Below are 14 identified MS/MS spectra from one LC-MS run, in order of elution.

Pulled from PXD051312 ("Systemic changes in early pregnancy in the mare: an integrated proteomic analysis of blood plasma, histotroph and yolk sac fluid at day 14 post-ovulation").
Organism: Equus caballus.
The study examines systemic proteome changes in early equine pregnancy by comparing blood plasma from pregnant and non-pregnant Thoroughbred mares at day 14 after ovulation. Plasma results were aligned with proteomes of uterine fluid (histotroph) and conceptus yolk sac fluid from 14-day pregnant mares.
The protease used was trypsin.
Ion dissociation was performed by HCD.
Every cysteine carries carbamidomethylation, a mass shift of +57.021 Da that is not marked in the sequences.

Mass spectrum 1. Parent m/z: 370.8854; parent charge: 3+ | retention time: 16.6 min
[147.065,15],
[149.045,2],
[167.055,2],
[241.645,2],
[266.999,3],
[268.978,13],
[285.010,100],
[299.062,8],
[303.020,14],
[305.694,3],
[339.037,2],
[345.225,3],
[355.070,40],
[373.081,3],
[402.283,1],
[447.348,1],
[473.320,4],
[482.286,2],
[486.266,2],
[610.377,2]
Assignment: KASDVHAVRK - fairly high, 90%
Bond coverage: 3 of 9 | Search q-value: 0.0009 | From protein: Pyruvate kinase (PKM, A0A3Q2I196)
Peaks accounted for: 473.320 y4; 305.694 y5(2+); 610.377 y5; 402.283 y3

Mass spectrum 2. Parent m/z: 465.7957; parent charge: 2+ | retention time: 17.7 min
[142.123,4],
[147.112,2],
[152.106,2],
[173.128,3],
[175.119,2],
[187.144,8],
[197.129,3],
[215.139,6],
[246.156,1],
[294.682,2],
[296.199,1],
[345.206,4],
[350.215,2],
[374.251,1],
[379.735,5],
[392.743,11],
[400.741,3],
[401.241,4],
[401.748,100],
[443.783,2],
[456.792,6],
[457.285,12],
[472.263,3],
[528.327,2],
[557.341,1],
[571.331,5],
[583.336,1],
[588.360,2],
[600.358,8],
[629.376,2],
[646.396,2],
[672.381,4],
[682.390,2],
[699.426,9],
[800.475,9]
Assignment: LTVSRARK - fairly high, 95%
Bond coverage: 4 of 7 | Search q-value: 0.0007
Peaks accounted for: 457.285 precursor-17(2+); 392.743 b7(2+); 800.475 y7-17; 699.426 y6-17; 600.358 y5-17; 187.144 a2; 215.139 b2; 456.792 precursor-18(2+); 401.241 b4; 400.741 y7-17(2+); 197.129 b2-18; 147.112 y1; 350.215 y6-17(2+); 557.341 b5; 374.251 y3; 296.199 b3-18

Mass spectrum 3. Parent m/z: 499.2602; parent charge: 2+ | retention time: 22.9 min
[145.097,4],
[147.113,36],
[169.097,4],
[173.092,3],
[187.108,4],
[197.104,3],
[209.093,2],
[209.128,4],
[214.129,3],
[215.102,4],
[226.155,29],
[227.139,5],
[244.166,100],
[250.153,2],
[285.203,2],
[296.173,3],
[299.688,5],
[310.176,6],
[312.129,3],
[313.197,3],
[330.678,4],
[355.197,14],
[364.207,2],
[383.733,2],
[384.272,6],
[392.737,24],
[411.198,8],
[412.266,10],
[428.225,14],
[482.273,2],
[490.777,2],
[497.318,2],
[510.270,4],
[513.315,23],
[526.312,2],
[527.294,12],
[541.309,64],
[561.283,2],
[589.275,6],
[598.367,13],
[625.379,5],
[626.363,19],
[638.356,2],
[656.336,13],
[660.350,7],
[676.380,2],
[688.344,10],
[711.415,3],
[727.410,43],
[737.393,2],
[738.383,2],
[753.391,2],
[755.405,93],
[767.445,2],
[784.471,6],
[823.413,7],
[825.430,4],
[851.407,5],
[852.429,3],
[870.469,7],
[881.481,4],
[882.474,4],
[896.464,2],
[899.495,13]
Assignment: TAMREVYK - fairly high, 90%
Bond coverage: 5 of 7 | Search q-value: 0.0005
Peaks accounted for: 147.113 y1; 688.344 b6; 660.350 a6; 823.413 a7; 589.275 b5; 310.176 y2; 851.407 b7; 145.097 a2; 825.430 y6; 173.092 b2; 561.283 a5; 896.464 y7; 676.380 y5-18
Looks chimeric with: VDGRVVEPK/2 at m/z 499.79, with 215.102 b2; 244.166 y2; 428.225 b4; 527.294 b5; 626.363 b6; 755.405 b7; 784.471 y7; 899.495 y8

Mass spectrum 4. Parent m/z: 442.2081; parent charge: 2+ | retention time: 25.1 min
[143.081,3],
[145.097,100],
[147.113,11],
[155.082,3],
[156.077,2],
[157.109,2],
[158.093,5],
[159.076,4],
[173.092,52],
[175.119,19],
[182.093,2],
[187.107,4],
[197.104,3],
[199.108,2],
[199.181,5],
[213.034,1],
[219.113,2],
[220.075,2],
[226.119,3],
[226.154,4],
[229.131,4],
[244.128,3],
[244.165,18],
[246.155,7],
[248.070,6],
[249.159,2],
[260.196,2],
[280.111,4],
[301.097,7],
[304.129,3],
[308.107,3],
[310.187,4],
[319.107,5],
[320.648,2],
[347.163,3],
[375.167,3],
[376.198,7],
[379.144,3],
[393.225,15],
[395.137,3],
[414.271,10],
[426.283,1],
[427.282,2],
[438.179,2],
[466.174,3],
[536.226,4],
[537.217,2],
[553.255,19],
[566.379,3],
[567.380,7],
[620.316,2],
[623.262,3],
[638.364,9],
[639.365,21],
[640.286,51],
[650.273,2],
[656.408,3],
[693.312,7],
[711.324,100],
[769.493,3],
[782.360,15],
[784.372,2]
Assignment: TAASCFAR - high, 99%
Bond coverage: 7 of 7 | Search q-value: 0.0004 | From protein: Phospholipase A2 (PLA2G2A, A0A9L0RFD9)
Peaks accounted for: 711.324 y6; 145.097 a2; 173.092 b2; 640.286 y5; 175.119 y1; 553.255 y4; 393.225 y3; 782.360 y7; 301.097 int ASC-18; 693.312 y6-18; 376.198 y3-17; 246.155 y2; 248.070 int SC; 158.093 y1-17; 319.107 int ASC; 280.111 int CF-28; 159.076 int AS; 536.226 y4-17; 229.131 y2-17; 226.119 b3-18; 347.163 y6-18(2+); 395.137 int SCF; 155.082 b2-18; 244.128 b3; 143.081 int AA; 379.144 int CFA; 308.107 int CF; 623.262 y5-17; 466.174 int ASCF; 219.113 int FA; 320.648 y5(2+); 220.075 int SC-28; 157.109 y1-18

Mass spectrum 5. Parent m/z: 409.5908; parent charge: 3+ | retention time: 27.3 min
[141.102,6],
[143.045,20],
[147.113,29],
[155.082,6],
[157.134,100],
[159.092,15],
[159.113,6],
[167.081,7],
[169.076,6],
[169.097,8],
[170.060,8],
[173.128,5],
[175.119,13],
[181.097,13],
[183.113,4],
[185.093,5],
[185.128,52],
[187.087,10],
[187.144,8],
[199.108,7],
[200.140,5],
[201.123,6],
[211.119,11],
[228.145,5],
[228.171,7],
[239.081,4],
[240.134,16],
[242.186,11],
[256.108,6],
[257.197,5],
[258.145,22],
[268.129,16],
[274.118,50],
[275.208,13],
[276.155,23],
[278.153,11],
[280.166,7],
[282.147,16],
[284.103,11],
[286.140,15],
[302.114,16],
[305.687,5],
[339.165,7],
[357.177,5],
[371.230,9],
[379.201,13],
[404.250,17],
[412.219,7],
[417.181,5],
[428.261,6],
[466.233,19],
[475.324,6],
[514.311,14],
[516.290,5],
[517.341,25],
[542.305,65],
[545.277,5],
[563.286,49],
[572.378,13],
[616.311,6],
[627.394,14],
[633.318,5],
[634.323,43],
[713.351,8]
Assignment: ARISNLPTVKK - high, 99%
Bond coverage: 7 of 10 | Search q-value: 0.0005
Peaks accounted for: 542.305 b5; 147.113 y1; 514.311 a5; 275.208 y2; 572.378 y5; 211.119 b2-17; 428.261 b4; 475.324 y4; 228.145 b2; 257.197 y2-18

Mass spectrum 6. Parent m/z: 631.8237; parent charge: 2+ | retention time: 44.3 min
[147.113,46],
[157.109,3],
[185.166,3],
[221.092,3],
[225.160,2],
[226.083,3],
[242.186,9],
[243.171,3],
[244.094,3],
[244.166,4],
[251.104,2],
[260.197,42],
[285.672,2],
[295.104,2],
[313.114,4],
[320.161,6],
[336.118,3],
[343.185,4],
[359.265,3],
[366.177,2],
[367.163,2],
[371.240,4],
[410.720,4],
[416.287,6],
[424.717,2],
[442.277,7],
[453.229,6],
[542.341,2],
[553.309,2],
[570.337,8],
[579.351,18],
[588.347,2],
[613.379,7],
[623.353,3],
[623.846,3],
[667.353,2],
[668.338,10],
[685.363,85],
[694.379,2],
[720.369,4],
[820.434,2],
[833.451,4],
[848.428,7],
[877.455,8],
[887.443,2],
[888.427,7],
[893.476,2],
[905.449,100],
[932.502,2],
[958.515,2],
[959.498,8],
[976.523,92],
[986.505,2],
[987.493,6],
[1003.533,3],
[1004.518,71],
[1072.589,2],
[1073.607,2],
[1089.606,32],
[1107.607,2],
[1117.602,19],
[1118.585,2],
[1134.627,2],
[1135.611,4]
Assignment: ENSVIFNNTPK - fairly high, 90%
Bond coverage: 5 of 10 | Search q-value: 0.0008 | From protein: Dimethylaniline monooxygenase [N-oxide-forming] (FMO1, A0A3Q2H2F7)
Peaks accounted for: 147.113 y1; 720.369 y6; 833.451 y7; 244.166 y2; 313.114 b3-18; 226.083 b2-18; 244.094 b2
Looks chimeric with: RTIAQDYGVLK/2 at m/z 632.36, with 260.197 y2; 359.265 y3; 371.240 b3; 416.287 y4; 442.277 b4; 570.337 b5; 579.351 y5; 685.363 b6; 694.379 y6; 848.428 b7; 893.476 y8; 905.449 b8; 1004.518 b9; 1107.607 y10; 1117.602 b10

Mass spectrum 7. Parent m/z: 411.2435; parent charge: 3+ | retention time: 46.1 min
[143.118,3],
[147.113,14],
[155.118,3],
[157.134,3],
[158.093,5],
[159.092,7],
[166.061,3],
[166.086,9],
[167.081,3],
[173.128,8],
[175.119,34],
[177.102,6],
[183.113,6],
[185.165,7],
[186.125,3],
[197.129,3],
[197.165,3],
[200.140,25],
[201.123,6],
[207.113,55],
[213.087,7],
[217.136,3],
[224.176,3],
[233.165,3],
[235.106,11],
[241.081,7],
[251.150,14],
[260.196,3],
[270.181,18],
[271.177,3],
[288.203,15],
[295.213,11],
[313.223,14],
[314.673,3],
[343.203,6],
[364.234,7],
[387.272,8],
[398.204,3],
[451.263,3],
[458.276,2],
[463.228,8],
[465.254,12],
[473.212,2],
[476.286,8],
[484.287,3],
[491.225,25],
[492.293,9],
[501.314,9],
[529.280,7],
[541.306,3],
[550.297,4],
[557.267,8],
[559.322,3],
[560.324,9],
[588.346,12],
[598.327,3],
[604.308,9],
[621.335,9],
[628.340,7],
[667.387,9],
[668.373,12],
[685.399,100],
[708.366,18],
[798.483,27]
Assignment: AYAKLPSNVLR - high, 99%
Bond coverage: 8 of 10 | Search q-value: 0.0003 | From protein: Enoyl-CoA delta isomerase 2 (ECI2, A0A3Q2GTY0)
Peaks accounted for: 685.399 y6; 207.113 a2; 175.119 y1; 798.483 y7; 200.140 int AK; 288.203 y2; 313.223 int AKL; 588.346 y5; 668.373 y6-17; 235.106 b2; 667.387 y6-18; 501.314 y4; 387.272 y3; 476.286 int YAKL; 343.203 y6(2+); 158.093 y1-17; 484.287 y4-17; 398.204 int PSNV; 271.177 y2-17

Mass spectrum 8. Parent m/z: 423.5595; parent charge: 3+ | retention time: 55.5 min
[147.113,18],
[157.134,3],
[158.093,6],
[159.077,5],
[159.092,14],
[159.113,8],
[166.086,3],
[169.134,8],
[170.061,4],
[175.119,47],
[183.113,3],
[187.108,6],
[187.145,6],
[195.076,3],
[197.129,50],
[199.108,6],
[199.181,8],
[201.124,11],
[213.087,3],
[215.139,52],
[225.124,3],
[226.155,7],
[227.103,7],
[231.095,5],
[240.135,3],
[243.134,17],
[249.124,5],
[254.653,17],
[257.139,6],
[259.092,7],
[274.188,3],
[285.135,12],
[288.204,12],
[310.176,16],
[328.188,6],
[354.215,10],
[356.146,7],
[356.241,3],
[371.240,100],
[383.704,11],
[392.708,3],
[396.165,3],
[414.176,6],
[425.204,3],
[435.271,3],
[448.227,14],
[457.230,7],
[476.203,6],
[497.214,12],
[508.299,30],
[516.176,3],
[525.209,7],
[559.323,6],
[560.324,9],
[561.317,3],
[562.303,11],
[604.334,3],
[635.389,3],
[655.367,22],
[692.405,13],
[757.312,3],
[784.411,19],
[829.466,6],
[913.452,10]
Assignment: EILEEFHPVR - high, 99%
Bond coverage: 8 of 9 | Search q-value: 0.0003 | From protein: NADH:ubiquinone oxidoreductase subunit C2 (NDUFC2, A0A5F5PYN9)
Peaks accounted for: 371.240 y3; 215.139 a2; 197.129 int PV; 175.119 y1; 508.299 y4; 655.367 y5; 784.411 y6; 254.653 y4(2+); 243.134 b2; 448.227 y7-18(2+); 285.135 int FH; 383.704 y6-18(2+); 913.452 y7; 354.215 y3-17; 169.134 int PV-28; 259.092 int EE; 457.230 y7(2+); 328.188 y5(2+); 158.093 y1-17; 414.176 int EFH; 257.139 int FH-28; 396.165 int EFH-18; 225.124 b2-18; 392.708 y6(2+); 274.188 y2

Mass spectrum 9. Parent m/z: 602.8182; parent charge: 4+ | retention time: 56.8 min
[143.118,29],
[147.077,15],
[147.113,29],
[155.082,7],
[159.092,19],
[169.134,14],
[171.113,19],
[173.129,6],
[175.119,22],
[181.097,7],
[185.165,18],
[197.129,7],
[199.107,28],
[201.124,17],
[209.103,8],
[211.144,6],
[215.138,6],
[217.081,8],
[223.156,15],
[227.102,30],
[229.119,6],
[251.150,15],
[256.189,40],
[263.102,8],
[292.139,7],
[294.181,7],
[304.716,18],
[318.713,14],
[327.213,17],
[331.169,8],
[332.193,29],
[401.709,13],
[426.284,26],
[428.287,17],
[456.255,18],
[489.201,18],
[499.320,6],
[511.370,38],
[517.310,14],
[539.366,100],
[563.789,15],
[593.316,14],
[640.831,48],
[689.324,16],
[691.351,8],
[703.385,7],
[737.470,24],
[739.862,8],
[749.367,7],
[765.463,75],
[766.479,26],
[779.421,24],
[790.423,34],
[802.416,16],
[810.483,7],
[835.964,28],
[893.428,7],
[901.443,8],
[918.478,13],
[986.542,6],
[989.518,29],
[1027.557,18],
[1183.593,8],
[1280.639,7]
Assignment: GIRVIPEFDTPGHAQSWGKGQK - high, 99%
Bond coverage: 17 of 21 | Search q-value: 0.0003 | From protein: Beta-hexosaminidase (HEXB, F6VE62)
Peaks accounted for: 539.366 b5; 765.463 b7; 640.831 y12(2+); 511.370 a5; 790.423 y7; 227.102 int PE; 147.113 y1; 143.118 a2; 989.518 y9; 332.193 y3; 199.107 int TP; 426.284 b4; 737.470 a7; 159.092 imm W; 171.113 b2; 1027.557 b9; 489.201 int PEFD; 327.213 b3; 563.789 y10(2+); 517.310 y5; 318.713 b6(2+); 918.478 y8; 217.081 int DT; 263.102 int FD; 691.351 y13(2+); 209.103 int HA; 1183.593 y11; 739.862 y14-18(2+); 901.443 y8-17; 181.097 int TP-18; 292.139 int PGH; 703.385 y6; 1280.639 y12; 155.082 int PG; 211.144 int IP

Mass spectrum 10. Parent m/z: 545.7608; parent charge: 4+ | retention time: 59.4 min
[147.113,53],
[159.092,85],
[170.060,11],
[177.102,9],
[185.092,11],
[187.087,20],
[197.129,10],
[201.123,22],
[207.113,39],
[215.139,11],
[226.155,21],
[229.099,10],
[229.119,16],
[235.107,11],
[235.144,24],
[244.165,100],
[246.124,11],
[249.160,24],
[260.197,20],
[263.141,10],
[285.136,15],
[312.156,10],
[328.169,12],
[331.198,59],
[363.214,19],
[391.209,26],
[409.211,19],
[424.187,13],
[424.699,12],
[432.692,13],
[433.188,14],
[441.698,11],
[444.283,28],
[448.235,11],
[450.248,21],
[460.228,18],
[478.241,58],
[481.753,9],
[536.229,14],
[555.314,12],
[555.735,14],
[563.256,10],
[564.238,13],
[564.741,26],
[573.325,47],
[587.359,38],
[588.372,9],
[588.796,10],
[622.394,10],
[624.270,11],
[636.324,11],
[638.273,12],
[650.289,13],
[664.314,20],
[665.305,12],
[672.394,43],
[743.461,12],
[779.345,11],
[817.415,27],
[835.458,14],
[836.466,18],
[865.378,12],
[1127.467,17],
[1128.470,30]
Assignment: FHHGTNTSMGGFAYVEISPK - high, 99%
Bond coverage: 10 of 19 | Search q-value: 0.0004 | From protein: Tartrate-resistant acid phosphatase type 5 (ACP5, F6WFF6)
Peaks accounted for: 244.165 y2; 331.198 y3; 147.113 y1; 573.325 y5; 672.394 y6; 444.283 y4; 226.155 y2-18; 1127.467 b11; 285.136 b2; 835.458 y7; 433.188 b8-17(2+); 432.692 b8-18(2+); 564.238 b11(2+); 555.314 y5-18; 441.698 b8(2+)

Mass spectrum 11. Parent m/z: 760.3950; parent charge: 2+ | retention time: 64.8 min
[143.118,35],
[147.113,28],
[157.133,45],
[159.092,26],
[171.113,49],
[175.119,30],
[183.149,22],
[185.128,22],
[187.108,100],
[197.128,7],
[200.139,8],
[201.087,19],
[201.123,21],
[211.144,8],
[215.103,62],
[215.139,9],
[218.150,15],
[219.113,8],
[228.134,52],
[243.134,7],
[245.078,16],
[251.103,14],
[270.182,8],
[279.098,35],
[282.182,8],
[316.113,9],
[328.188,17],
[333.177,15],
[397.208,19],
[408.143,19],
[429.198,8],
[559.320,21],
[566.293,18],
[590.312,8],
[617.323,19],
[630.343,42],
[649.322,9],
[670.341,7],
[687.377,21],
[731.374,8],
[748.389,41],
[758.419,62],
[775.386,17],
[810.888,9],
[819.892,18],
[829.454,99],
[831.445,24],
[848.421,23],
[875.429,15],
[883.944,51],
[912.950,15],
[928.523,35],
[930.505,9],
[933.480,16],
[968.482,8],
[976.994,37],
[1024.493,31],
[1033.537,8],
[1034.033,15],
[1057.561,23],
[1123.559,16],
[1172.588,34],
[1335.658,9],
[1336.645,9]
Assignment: ALYDEVAAQGEVVR - high, 99%
Bond coverage: 9 of 13 | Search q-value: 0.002
Peaks accounted for: 829.454 y8; 758.419 y7; 157.133 a2; 928.523 y9; 1172.588 y11; 175.119 y1; 1057.561 y10; 185.128 b2; 559.320 y5; 687.377 y6; 408.143 int YDE; 328.188 int EVV; 1335.658 y12
Looks chimeric with: AVVQVFEGTSGIDAK/2 at m/z 760.90, with 147.113 y1; 171.113 b2; 218.150 y2; 270.182 b3; 333.177 y3; 590.312 y6; 1024.493 y10; 1123.559 y11

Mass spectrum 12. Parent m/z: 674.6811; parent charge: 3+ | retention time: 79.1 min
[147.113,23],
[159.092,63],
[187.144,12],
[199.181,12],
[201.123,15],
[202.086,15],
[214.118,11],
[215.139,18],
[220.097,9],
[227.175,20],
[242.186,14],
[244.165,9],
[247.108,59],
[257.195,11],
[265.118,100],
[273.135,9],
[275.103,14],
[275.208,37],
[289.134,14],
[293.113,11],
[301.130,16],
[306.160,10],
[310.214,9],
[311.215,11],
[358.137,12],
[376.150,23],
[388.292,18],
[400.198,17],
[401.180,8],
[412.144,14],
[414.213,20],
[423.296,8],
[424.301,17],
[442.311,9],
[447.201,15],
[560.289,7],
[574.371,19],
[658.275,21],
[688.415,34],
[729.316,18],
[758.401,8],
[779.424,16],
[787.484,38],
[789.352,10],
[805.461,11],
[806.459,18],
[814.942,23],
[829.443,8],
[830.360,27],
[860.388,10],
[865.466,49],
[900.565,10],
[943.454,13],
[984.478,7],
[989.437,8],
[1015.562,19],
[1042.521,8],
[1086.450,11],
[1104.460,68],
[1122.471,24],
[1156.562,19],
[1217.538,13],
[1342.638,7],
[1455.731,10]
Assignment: EYTAGREAEDIVNWLKK - high, 99%
Bond coverage: 10 of 16 | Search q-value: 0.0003 | From protein: Protein disulfide-isomerase (P4HB, A0A9L0RNA6)
Peaks accounted for: 265.118 a2; 1104.460 b10-18; 159.092 imm W; 865.466 y15(2+); 787.484 y6; 275.208 y2; 688.415 y5; 1122.471 b10; 147.113 y1; 376.150 b3-18; 814.942 y14(2+); 414.213 int NWL; 574.371 y4; 388.292 y3; 400.198 int VNW; 301.130 int NW; 779.424 y13(2+); 275.103 b2-18; 242.186 int LK; 1217.538 b11-18; 293.113 b2; 214.118 int VN; 257.195 y2-18; 900.565 y7; 860.388 b8-18; 789.352 b7-18; 273.135 int NW-28; 989.437 b9-18

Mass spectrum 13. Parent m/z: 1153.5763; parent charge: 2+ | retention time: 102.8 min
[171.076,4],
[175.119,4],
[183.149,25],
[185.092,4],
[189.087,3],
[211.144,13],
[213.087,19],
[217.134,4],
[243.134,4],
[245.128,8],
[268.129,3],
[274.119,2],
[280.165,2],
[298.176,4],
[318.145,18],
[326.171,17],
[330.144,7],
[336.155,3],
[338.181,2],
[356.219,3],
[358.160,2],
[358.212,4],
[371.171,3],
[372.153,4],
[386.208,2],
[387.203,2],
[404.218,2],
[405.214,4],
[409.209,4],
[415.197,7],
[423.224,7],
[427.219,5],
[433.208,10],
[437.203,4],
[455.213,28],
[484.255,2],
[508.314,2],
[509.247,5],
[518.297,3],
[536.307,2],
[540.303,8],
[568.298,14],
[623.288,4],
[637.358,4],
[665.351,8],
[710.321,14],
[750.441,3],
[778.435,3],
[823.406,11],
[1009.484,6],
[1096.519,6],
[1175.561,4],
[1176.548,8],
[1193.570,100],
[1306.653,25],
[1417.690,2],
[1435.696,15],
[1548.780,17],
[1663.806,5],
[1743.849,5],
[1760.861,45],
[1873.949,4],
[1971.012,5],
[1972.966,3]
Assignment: STFPLPDLELPSWLSNGNYR - high, 99%
Bond coverage: 17 of 19 | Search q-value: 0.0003 | From protein: GM2 activator protein (GM2A, Q3S4D6)
Peaks accounted for: 1193.570 y10; 1760.861 y15; 455.213 int PDLE; 1306.653 y11; 183.149 int PL-28; 213.087 int PD; 318.145 b3-18; 326.171 int LPD; 1548.780 y13; 1435.696 y12; 710.321 y6; 568.298 int PDLEL; 211.144 int PL; 823.406 y7; 433.208 b4; 665.351 int PLPDLE; 245.128 int FP; 1176.548 y10-17; 423.224 int PLPD; 415.197 b4-18; 1096.519 y9; 1009.484 y8; 1971.012 y17; 1663.806 y14; 509.247 y4; 427.219 int ELPS; 243.134 int LE; 623.288 y5; 298.176 int LPS; 171.076 b2-18; 175.119 y1; 405.214 a4; 1175.561 y10-18; 358.212 int FPL; 1873.949 y16; 185.092 int PS; 217.134 int FP-28; 336.155 b3; 356.219 int LEL; 371.171 int PSW; 189.087 b2; 536.307 int PLPDL; 274.119 int SW; 484.255 int LPSW; 358.160 int DLE; 338.181 y2; 280.165 int LPS-18; 1417.690 y12-18; 387.203 int SWL

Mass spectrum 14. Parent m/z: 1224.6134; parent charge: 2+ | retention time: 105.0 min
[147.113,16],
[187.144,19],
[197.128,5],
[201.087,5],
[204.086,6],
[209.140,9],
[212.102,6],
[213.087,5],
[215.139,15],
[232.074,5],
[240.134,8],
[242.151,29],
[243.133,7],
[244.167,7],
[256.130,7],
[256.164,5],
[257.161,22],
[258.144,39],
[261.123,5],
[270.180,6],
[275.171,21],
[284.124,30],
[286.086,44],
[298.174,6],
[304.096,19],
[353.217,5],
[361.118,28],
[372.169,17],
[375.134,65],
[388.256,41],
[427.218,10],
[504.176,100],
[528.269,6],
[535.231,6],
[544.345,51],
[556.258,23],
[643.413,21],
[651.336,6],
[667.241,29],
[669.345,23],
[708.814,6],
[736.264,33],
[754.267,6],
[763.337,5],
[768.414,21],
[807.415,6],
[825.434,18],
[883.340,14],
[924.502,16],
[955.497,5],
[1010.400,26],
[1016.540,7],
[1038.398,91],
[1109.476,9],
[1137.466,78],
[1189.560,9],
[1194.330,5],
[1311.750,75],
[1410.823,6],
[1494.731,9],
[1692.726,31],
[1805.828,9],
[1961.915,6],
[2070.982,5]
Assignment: (ac)-TCAEYSFHVPSLEELVGVLQK - high, 99%
Bond coverage: 13 of 20 | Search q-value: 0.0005
Peaks accounted for: 504.176 b4; 1038.398 b8; 1137.466 b9; 1311.750 y12; 375.134 b3; 544.345 y5; 286.086 b2-18; 388.256 y3; 258.144 y2-17; 736.264 b6-18; 1692.726 b14; 242.151 int LQ; 667.241 b5; 361.118 int CAE; 1010.400 a8; 669.345 int PSLEEL; 556.258 int PSLEE; 257.161 y2-18; 275.171 y2; 643.413 y6; 304.096 b2; 372.169 int SFH; 147.113 y1; 215.139 int LE-28; 427.218 int PSLE; 1109.476 a9; 243.133 int LE; 1410.823 y13; 270.180 int LVG; 708.814 b12-18(2+); 754.267 b6; 535.231 int YSFH; 298.174 int PSL; 201.087 int AE; 197.128 int VP; 256.164 int VGV; 232.074 int CA